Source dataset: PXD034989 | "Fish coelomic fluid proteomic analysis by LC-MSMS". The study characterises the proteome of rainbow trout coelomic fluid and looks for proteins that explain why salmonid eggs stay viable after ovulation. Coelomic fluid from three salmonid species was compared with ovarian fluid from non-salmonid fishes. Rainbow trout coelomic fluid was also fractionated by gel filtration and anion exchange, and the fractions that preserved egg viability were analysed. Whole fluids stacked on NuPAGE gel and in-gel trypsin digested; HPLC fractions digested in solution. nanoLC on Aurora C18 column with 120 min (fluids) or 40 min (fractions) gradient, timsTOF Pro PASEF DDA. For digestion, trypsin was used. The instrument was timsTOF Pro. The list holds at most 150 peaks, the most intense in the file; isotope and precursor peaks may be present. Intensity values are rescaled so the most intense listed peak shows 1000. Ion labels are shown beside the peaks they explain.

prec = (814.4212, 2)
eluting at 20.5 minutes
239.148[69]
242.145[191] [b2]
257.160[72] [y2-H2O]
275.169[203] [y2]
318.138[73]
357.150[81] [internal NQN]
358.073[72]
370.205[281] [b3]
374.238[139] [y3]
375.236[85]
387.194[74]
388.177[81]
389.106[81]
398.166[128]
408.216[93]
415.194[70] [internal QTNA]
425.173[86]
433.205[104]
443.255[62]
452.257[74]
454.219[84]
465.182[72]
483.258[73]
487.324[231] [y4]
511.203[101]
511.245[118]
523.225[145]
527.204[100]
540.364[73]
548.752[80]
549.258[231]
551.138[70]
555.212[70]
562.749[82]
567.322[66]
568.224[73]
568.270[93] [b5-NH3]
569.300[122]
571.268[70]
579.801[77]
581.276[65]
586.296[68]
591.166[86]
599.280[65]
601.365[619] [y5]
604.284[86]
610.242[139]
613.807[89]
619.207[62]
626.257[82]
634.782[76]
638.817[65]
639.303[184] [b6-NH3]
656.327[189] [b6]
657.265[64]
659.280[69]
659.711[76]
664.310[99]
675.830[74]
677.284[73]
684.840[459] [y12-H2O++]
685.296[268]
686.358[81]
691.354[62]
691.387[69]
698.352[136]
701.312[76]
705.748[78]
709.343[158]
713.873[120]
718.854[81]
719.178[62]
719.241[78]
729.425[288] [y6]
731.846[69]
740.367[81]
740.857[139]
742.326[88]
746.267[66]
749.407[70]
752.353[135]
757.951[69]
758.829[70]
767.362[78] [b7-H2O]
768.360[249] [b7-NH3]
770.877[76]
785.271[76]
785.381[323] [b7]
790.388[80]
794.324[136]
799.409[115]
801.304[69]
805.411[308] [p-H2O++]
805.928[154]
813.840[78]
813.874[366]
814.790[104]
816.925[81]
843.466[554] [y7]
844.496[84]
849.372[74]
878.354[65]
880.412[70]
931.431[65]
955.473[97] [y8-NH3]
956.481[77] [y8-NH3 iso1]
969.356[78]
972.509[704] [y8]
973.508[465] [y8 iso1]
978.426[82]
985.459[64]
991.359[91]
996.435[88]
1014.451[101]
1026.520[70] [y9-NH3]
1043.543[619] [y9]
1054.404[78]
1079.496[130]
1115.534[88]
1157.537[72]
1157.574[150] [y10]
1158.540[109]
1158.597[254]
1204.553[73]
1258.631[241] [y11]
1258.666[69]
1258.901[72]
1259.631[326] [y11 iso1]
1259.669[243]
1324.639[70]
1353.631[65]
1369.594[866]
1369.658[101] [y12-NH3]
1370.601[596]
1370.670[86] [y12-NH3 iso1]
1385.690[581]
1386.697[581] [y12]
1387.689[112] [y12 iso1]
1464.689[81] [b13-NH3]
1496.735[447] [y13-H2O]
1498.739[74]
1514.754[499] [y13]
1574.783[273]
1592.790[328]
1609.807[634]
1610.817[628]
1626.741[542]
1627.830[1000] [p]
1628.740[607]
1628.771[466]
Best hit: LQQTNAENQNLVQK
Assignment confidence: very strong
Calculated mass: 1626.8325 Da
Error: -2.9 ppm
Share of listed intensity explained: 40%
Bond coverage: 12 of 13